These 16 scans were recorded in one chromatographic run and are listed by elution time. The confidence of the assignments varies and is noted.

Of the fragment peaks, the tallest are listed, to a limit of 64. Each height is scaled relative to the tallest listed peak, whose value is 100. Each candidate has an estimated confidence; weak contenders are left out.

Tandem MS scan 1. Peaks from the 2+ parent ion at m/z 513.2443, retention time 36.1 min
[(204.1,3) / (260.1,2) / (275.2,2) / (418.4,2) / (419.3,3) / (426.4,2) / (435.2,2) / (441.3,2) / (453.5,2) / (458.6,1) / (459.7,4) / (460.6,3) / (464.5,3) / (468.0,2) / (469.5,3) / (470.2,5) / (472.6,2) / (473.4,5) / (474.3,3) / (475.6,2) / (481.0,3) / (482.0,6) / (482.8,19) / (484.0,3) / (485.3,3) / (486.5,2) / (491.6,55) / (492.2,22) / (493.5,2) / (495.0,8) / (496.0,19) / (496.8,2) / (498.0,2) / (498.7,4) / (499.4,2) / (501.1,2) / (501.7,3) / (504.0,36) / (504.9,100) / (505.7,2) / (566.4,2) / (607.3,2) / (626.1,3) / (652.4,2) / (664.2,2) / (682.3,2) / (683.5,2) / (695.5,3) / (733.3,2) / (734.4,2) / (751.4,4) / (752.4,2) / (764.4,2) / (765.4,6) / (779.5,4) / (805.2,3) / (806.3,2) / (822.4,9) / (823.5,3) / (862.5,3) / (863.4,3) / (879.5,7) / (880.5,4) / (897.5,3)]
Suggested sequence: [Carbamyl]-MREFGSAGK
How sure: likely, 65%
Neutral mass: 1024.474 Da
Ions assigned: 204.1 y2, 419.3 y5, 504.0 prec-H2O++, 566.4 y6, 607.3 b4, 695.5 y7, 751.4 b6, 752.4 b6 13C, 822.4 b7, 823.5 b7 13C, 862.5 b8-NH3, 879.5 b8, 880.5 b8 13C

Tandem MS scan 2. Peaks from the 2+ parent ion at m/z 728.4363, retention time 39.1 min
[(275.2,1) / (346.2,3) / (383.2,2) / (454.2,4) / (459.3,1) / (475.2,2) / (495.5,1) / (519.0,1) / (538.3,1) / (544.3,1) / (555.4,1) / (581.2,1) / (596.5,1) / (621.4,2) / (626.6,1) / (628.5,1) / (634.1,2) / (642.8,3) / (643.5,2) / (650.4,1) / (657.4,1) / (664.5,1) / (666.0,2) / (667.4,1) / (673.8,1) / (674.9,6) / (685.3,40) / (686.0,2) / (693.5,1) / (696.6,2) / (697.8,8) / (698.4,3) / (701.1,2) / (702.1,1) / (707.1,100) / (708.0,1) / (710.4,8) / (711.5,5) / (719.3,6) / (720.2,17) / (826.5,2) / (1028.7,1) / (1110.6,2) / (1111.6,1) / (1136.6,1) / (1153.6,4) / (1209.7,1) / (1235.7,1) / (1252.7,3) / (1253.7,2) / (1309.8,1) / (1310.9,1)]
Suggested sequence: VTQVLREK[Carbamyl]GVVGK
How sure: long shot, 35%
Neutral mass: 1454.858 Da
Ions assigned: 1110.6 y10-NH3, 1111.6 y10-NH3 13C, 1153.6 b10, 1252.7 b11, 1253.7 b11 13C

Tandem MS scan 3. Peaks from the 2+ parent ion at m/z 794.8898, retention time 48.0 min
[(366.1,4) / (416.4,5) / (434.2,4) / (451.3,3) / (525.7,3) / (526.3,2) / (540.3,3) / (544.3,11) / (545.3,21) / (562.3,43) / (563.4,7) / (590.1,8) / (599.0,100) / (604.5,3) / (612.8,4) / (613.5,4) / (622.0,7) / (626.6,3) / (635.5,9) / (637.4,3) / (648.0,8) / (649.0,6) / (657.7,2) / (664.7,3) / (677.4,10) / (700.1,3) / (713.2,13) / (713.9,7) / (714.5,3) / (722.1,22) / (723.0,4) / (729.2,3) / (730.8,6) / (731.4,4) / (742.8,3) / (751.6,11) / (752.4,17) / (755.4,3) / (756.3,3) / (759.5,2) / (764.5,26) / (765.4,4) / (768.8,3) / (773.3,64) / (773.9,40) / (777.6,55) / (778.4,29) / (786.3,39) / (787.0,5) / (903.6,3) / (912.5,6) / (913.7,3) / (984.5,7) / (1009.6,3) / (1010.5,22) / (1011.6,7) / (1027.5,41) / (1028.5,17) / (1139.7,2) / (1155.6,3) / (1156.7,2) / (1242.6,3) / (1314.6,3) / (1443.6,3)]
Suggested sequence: [Carbamyl]-AYDHRILDQSAEK
How sure: toss-up, 60%
Neutral mass: 1587.765 Da
Ions assigned: 434.2 y4, 544.3 y5-H2O, 545.3 y5-NH3, 562.3 y5, 563.4 y5 13C, 599.0 y10++, 677.4 y6, 722.1 b12++, 786.3 prec-H2O++, 903.6 y8, 912.5 b7, 913.7 b7 13C, 1009.6 b8-H2O, 1010.5 b8-NH3, 1011.6 b8-NH3 13C, 1027.5 b8, 1028.5 b8 13C, 1155.6 b9, 1156.7 b9 13C, 1242.6 b10

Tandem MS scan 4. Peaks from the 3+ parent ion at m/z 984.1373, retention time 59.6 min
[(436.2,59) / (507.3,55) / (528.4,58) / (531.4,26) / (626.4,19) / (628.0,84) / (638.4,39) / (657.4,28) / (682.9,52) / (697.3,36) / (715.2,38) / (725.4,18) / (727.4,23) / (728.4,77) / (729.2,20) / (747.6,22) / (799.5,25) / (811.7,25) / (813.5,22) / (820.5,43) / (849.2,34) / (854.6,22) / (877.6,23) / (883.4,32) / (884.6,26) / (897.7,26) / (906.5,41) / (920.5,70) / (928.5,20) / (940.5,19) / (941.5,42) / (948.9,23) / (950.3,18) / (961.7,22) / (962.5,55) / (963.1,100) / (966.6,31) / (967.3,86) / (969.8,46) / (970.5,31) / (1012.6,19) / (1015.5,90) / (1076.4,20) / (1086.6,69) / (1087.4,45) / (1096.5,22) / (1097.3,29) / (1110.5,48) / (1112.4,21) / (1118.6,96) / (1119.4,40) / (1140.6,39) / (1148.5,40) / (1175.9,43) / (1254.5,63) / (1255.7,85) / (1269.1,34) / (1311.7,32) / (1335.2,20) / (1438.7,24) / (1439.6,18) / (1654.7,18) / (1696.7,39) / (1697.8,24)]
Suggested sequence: IETEGANPAEQK[Carbamyl]QEQPAASEAAENPVAK
How sure: very likely, 90%
Mods: carbamylation on K12; Calculated monoisotopic mass: 2949.3952 Da; Share of listed intensity explained: 45%; Backbone bonds with an ion: 15 of 27; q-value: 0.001; Organism: Bacillus subtilis; Neutral mass: 2949.390 Da
Ions assigned: 528.4 y5, 628.0 y13++, 657.4 y6, 715.2 b7, 728.4 y7, 729.2 y7 13C, 747.6 y15-H2O++, 799.5 y8, 820.5 y16++, 849.2 b15++, 883.4 b9, 928.5 y9, 969.8 y18++, 1015.5 y10, 1076.4 b20++, 1086.6 y11, 1087.4 y11 13C, 1112.4 b21++, 1118.6 y21++, 1140.6 b11, 1175.9 y22++, 1254.5 y13, 1269.1 b24++, 1311.7 b12, 1696.7 b15, 1697.8 b15 13C

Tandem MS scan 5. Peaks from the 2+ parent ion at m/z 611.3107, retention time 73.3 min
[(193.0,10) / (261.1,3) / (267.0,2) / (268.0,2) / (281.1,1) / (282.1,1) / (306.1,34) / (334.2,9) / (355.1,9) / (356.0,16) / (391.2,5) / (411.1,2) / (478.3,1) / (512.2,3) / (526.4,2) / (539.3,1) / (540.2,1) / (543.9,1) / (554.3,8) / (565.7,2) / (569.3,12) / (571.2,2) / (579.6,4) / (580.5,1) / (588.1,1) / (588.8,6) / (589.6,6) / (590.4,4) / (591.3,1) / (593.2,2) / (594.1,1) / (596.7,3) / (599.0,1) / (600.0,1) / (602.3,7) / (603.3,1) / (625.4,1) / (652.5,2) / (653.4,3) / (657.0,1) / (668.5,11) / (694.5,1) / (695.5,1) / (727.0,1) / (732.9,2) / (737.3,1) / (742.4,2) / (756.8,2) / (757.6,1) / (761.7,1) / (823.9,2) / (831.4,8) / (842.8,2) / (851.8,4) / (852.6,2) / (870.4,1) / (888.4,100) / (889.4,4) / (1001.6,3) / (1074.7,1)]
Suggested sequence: [Carbamidomethyl]-YIGYVGTYTK
How sure: very likely, 85%
Mods: carbamidomethylation on the N-terminus; Calculated monoisotopic mass: 1220.6077 Da; Share of listed intensity explained: 67%; Backbone bonds with an ion: 6 of 9; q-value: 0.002; Organism: Bacillus subtilis; Neutral mass: 1220.607 Da
Ions assigned: 193.0 a1, 306.1 a2, 334.2 b2, 391.2 b3, 512.2 y4, 554.3 b4, 569.3 y5, 602.3 prec-H2O++, 653.4 b5, 668.5 y6, 831.4 y7, 888.4 y8, 889.4 y8 13C, 1001.6 y9

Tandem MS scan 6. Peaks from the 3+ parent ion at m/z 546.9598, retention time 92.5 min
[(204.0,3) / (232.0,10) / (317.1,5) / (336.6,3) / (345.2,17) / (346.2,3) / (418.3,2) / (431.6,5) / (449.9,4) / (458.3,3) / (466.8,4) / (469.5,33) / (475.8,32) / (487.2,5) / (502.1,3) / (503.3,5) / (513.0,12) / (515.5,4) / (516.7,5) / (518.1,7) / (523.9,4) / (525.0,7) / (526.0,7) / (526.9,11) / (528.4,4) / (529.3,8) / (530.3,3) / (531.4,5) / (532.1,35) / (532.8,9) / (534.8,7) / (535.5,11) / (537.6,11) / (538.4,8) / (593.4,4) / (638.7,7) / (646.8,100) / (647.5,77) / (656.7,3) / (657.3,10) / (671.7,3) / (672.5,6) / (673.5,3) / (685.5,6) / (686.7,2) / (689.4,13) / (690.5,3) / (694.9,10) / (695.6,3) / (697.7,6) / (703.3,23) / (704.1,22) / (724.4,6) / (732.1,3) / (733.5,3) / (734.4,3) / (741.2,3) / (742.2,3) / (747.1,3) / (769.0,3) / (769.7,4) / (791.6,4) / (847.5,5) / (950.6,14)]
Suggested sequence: LHPGLK[Carbamyl]PEMFDALK
How sure: likely, 75%
Not ruled out: [Carbamyl]-LHPGLKPEMFDALK, long shot, 10%
Organism: Bacillus subtilis; Neutral mass: 1637.858 Da
Ions assigned (top candidate): 345.2 b6++, 475.8 y8++, 523.9 b9++, 593.4 y5, 646.8 y11++, 689.4 b6, 694.9 y12++, 724.4 y6, 950.6 y8

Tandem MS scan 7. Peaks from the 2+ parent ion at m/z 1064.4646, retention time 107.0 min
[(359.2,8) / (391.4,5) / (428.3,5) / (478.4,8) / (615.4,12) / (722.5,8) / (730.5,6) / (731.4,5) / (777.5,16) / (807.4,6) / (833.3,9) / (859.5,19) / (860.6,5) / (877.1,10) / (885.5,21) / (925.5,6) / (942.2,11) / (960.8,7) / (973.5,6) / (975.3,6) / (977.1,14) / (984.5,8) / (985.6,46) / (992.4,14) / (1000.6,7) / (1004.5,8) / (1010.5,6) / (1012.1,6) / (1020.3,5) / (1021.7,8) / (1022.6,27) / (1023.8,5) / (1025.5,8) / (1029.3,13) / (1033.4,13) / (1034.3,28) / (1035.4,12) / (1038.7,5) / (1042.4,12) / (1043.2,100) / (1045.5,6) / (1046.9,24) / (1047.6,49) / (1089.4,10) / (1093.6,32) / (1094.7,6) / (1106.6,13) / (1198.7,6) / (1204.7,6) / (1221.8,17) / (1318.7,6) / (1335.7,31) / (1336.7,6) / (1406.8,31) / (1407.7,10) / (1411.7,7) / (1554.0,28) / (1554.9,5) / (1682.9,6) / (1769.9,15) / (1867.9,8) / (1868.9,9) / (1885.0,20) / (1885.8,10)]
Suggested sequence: [Carbamyl]-DSISEFANQAYEDHSFPK
How sure: very likely, 90%
Mods: carbamylation on the N-terminus; Calculated monoisotopic mass: 2126.9181 Da; Share of listed intensity explained: 52%; Backbone bonds with an ion: 16 of 17; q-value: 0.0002; Organism: Bacillus subtilis; Neutral mass: 2126.915 Da
Ions assigned: 359.2 b3, 391.4 y3, 428.3 b4-H2O, 478.4 y4, 615.4 y5, 722.5 b6, 730.5 y6, 777.5 y13++, 859.5 y7, 860.6 y7 13C, 885.5 y15++, 942.2 y16++, 985.6 y17++, 1022.6 y8, 1023.8 y8 13C, 1093.6 y9, 1094.7 y9 13C, 1106.6 b10, 1204.7 y10-NH3, 1221.8 y10, 1318.7 y11-NH3, 1335.7 y11, 1336.7 y11 13C, 1406.8 y12, 1407.7 y12 13C, 1554.0 y13, 1554.9 y13 13C, 1682.9 y14, 1769.9 y15, 1867.9 b16-NH3, 1868.9 b16-NH3 13C, 1885.0 b16, 1885.8 b16 13C

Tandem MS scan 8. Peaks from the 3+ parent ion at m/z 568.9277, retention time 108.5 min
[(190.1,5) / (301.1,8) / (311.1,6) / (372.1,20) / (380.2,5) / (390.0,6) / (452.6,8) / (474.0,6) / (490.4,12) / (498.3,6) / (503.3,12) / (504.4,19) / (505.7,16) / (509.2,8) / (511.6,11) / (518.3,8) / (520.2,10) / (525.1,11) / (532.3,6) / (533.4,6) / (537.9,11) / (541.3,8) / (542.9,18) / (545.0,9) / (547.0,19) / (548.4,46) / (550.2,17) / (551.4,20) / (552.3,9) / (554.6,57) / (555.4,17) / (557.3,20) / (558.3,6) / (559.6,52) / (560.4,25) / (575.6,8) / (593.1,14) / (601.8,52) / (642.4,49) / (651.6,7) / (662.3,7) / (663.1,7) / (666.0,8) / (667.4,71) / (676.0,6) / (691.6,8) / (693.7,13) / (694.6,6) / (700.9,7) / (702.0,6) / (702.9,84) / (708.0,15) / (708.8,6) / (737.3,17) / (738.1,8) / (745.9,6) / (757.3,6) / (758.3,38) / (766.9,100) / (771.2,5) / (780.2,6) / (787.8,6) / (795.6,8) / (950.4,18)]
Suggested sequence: [Carbamyl]-EQAMYHFLSGYTSK
How sure: very likely, 90%
Mods: carbamylation on the N-terminus; Calculated monoisotopic mass: 1703.7614 Da; Share of listed intensity explained: 41%; Backbone bonds with an ion: 9 of 13; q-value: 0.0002; Organism: Bacillus subtilis; Neutral mass: 1703.761 Da
Ions assigned: 301.1 b2, 372.1 b3, 498.3 y4, 503.3 b4, 520.2 y9++, 532.3 b8++, 593.1 y10-H2O++, 601.8 y10++, 642.4 y6, 667.4 y11++, 702.9 y12++, 766.9 y13++, 780.2 b13++, 950.4 b7

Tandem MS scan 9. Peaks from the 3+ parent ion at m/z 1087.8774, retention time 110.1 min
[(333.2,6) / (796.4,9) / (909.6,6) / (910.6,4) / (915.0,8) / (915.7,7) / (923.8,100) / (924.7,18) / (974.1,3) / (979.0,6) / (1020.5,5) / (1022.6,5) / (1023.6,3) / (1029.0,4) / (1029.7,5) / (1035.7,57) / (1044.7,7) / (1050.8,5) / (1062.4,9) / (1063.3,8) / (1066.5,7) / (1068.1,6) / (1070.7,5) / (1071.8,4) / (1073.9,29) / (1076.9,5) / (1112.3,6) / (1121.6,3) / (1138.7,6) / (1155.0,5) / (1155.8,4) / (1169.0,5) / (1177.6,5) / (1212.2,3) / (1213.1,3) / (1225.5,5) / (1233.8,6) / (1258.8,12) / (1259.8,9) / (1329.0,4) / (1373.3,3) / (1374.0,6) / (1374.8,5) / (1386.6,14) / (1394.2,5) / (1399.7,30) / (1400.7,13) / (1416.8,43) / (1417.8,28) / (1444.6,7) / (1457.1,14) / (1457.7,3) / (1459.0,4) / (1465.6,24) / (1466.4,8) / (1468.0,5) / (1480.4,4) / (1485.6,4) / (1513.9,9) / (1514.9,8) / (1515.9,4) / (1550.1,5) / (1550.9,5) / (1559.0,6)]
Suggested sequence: [Carbamyl]-DGIPGRVATVEYDPNRSANIALINYADGEK
How sure: long shot, 30%
Neutral mass: 3260.610 Da
Ions assigned: 333.2 y3, 796.4 y7, 909.6 y8, 923.8 y17++, 1022.6 y9, 1023.6 y9 13C, 1035.7 y29+++, 1062.4 y19++, 1121.6 b11-NH3, 1138.7 b11, 1233.8 b23++, 1399.7 b13-NH3, 1400.7 b13-NH3 13C, 1416.8 b13, 1417.8 b13 13C, 1465.6 b27++, 1513.9 b14, 1514.9 b14 13C

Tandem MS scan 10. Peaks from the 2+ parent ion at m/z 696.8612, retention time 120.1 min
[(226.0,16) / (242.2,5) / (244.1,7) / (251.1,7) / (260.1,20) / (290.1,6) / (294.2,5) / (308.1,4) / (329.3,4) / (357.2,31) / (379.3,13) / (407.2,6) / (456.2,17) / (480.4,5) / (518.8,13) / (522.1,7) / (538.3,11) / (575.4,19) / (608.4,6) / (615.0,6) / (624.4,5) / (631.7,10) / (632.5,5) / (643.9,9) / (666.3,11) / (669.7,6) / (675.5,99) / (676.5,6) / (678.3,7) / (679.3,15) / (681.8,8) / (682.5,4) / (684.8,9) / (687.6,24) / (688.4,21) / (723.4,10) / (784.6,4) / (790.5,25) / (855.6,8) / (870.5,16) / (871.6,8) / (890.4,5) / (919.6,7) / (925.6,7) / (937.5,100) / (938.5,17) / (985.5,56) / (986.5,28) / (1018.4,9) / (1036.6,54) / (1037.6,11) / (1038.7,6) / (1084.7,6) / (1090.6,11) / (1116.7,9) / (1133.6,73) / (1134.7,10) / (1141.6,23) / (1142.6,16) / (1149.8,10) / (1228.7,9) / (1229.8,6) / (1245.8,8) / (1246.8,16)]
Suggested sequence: [Carbamyl]-SLLVFDHYDLK
How sure: very likely, 85%
Mods: carbamylation on the N-terminus; Calculated monoisotopic mass: 1391.7085 Da; Share of listed intensity explained: 59%; Backbone bonds with an ion: 8 of 10; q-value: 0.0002; Organism: Bacillus subtilis; Neutral mass: 1391.708 Da
Ions assigned: 226.0 b2-H2O, 242.2 y2-H2O, 244.1 b2, 260.1 y2, 329.3 a3, 357.2 b3, 456.2 b4, 518.8 y8++, 538.3 y4, 575.4 y9++ or a5, 675.5 y5, 676.5 y5 13C, 790.5 y6, 855.6 b7, 919.6 y7-H2O, 937.5 y7, 938.5 y7 13C, 1036.6 y8, 1037.6 y8 13C, 1133.6 b9, 1134.7 b9 13C, 1149.8 y9, 1228.7 b10-H2O, 1229.8 b10-H2O 13C, 1245.8 y10-NH3, 1246.8 b10

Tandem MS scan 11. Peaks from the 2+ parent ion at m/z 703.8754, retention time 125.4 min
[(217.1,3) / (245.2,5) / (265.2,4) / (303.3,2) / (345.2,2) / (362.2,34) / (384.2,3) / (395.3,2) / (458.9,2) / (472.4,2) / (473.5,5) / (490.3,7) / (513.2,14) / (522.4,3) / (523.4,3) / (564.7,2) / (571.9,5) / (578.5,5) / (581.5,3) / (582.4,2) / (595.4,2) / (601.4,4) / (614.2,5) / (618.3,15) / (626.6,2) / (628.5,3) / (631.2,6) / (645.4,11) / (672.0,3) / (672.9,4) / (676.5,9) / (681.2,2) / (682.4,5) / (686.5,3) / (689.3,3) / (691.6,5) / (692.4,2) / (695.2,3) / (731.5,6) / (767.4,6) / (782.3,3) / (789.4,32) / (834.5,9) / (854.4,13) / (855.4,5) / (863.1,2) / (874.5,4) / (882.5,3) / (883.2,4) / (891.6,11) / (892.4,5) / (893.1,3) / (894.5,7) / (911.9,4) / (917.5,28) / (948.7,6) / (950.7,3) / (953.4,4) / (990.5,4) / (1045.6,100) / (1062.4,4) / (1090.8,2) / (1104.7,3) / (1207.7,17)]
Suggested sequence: [Carbamyl]-RLAEYIQQPFV
How sure: likely, 80%
Neutral mass: 1405.736 Da
Ions assigned: 265.2 y2, 362.2 y3, 384.2 b3, 472.4 y4-H2O, 490.3 y4, 513.2 b4, 601.4 y5-NH3, 618.3 y5, 645.4 b10++, 676.5 b5, 731.5 y6, 789.4 b6, 894.5 y7, 917.5 b7, 1045.6 b8, 1207.7 y10

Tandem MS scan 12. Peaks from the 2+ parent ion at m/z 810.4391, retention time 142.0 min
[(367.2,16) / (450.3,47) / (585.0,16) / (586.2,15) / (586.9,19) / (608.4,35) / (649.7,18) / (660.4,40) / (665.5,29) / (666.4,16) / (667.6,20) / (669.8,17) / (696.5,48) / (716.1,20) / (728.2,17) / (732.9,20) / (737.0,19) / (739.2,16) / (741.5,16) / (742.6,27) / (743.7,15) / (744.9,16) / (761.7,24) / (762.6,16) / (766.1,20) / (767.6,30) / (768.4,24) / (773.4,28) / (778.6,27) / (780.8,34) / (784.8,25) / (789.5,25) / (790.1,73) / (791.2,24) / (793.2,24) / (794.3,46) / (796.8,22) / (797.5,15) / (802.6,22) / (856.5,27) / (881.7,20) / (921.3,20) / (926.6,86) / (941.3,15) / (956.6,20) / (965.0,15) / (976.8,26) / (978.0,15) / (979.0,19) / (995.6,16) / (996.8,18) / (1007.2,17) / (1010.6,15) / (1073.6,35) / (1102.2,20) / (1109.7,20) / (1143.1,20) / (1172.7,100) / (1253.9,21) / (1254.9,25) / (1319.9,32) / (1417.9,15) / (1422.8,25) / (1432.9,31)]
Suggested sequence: none found
Neutral mass: 1618.864 Da

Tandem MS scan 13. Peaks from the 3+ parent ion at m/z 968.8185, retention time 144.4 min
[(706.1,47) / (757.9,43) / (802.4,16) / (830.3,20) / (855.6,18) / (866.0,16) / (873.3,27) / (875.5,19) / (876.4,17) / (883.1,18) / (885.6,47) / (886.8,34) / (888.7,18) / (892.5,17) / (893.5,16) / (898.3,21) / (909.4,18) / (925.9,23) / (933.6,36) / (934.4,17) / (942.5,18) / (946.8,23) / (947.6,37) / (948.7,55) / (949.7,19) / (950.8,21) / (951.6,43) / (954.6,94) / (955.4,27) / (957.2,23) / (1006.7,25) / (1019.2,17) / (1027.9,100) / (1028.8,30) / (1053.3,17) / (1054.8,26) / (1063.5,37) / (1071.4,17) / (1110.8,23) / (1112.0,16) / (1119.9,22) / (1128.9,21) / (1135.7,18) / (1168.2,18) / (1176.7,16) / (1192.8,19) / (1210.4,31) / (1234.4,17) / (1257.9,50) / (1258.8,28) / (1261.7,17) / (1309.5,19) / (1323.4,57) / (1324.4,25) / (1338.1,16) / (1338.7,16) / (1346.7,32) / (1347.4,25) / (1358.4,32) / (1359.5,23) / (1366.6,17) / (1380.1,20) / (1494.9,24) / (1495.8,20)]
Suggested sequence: [Carbamyl]-TVLYDGRTGEPFDNRVSVGIMYMIK
How sure: likely, 80%
Neutral mass: 2903.434 Da
Ions assigned: 706.1 y12++, 757.9 y20+++, 855.6 y7, 883.1 b15++, 885.6 y15++, 954.6 y8, 955.4 y8 13C, 1006.7 b9, 1110.8 b20++, 1135.7 b10 or y20++, 1257.9 b22++, 1323.4 b23++, 1380.1 b24++, 1494.9 b13, 1495.8 b13 13C

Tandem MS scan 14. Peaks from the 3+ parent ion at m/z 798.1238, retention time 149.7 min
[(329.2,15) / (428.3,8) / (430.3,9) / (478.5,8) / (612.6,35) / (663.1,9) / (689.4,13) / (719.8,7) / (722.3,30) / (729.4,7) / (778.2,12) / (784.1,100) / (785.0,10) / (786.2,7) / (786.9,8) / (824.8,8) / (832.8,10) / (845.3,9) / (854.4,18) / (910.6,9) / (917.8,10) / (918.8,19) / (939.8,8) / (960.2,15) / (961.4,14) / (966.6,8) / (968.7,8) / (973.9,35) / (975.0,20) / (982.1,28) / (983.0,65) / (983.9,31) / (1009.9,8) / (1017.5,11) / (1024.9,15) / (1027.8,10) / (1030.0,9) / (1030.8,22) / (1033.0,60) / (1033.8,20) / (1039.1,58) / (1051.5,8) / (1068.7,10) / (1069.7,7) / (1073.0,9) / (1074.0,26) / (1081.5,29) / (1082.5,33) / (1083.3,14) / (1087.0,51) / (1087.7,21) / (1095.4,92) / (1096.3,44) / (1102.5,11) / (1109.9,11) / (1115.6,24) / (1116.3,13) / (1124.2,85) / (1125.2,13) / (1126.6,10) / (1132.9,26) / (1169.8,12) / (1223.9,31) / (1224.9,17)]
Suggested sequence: [Carbamyl]-GEVVEELRLTPVAARLGELLGK
How sure: very likely, 85%
Mods: carbamylation on the N-terminus; Calculated monoisotopic mass: 2391.3486 Da; Share of listed intensity explained: 38%; Backbone bonds with an ion: 14 of 21; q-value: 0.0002; Organism: Bacillus subtilis; Neutral mass: 2391.350 Da
Ions assigned: 329.2 b3, 428.3 b4, 430.3 y4, 478.5 b8++, 612.6 y12++, 663.1 y13++, 719.8 y14++, 729.4 y7, 832.8 b15++, 854.4 y16++, 917.8 b17++, 918.8 y17++, 982.1 b18++, 983.0 y18++, 1027.8 y10, 1033.0 y19++, 1051.5 b9-NH3, 1068.7 b9, 1069.7 b9 13C, 1082.5 y20++, 1095.4 b20++, 1126.6 y11, 1169.8 b10, 1223.9 y12, 1224.9 y12 13C

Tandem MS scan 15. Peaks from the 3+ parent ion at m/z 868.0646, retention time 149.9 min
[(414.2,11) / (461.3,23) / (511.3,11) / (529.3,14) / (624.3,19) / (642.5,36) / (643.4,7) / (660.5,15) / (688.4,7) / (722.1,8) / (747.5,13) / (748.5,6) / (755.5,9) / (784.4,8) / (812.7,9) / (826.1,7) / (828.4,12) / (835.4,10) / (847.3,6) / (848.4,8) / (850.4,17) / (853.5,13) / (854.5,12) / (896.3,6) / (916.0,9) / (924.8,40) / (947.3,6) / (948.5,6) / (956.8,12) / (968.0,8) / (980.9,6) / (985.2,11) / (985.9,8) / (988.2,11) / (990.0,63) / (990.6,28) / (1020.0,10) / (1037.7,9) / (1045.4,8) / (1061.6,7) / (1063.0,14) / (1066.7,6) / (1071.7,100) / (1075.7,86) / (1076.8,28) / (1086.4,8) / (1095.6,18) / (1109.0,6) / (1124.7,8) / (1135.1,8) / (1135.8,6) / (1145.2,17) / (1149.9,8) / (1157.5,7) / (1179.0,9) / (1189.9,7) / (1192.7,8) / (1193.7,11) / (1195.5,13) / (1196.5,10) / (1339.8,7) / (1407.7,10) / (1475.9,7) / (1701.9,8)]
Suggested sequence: [Carbamyl]-GVNFYMPEDVLVADDFSNDANVK
How sure: toss-up, 40%
Neutral mass: 2601.172 Da
Ions assigned: 414.2 y4-NH3, 461.3 b4, 529.3 y5-NH3, 624.3 b5, 642.5 y6-H2O, 660.5 y6, 747.5 y7, 748.5 y7 13C, 755.5 b6, 835.4 b7-NH3, 924.8 y17++, 990.0 y18++, 1020.0 b18-H2O++, 1071.7 y19++, 1086.4 b19++, 1124.7 y10, 1145.2 y20++, 1179.0 b21++, 1195.5 y11 or b10, 1407.7 y13 or b12

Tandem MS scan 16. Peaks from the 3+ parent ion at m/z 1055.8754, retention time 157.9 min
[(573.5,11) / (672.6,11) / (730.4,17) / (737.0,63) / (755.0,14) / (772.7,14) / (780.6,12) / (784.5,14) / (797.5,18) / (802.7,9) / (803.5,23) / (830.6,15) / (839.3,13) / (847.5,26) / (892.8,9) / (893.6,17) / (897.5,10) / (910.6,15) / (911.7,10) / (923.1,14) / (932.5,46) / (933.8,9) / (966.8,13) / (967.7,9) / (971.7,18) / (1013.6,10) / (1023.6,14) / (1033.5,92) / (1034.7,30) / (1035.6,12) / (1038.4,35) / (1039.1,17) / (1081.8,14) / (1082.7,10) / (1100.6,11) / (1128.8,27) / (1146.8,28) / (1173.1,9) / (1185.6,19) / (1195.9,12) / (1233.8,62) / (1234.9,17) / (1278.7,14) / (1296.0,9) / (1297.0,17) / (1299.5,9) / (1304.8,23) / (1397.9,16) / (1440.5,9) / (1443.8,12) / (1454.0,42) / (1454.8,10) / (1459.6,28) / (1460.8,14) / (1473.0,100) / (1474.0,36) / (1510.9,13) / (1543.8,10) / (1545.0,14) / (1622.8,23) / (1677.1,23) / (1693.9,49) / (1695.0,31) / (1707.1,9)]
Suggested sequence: [Carbamidomethyl]-GGGEIVNLLGNGSAYYAPAASLTEMVEAILK
How sure: long shot, 25%
Not ruled out: GGGE[Carbamidomethyl]IVNLLGNGSAYYAPAASLTEMVEAILK, long shot, 5%
Neutral mass: 3164.604 Da
Ions assigned (top candidate): 573.5 y5, 672.6 y6, 730.4 b15++, 737.0 y14++, 772.7 y15++, 780.6 b8-NH3, 797.5 b8, 803.5 y7, 847.5 b17++, 893.6 b9-NH3, 910.6 b9, 911.7 b9 13C, 932.5 y8, 1033.5 y9, 1034.7 y9 13C, 1081.8 b11, 1082.7 b11 13C, 1128.8 y22++ or y10-H2O, 1146.8 y10, 1185.6 y23++, 1233.8 y11, 1234.9 y11 13C, 1278.7 b14-H2O, 1304.8 y12, 1454.0 b29++, 1459.6 b15, 1460.8 b15 13C, 1473.0 y14, 1474.0 y14 13C, 1543.8 y15, 1622.8 b16, 1693.9 b17, 1695.0 b17 13C, 1707.1 y16

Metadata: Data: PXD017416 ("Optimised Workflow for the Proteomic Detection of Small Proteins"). Species sampled: Bacillus subtilis subsp. subtilis str. 168. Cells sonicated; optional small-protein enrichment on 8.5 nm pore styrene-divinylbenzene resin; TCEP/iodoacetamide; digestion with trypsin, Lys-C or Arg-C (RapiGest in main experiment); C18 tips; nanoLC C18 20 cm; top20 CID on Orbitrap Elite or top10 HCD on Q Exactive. Sample conditions: strain: 168 trp+; material: cells; extract: Lys-C digest; method: LTQ Orbitrap Elite, CID. The protease used was trypsin. Ions fragmented via CID. Fragments were measured at unit resolution, so match them within 0.5 m/z.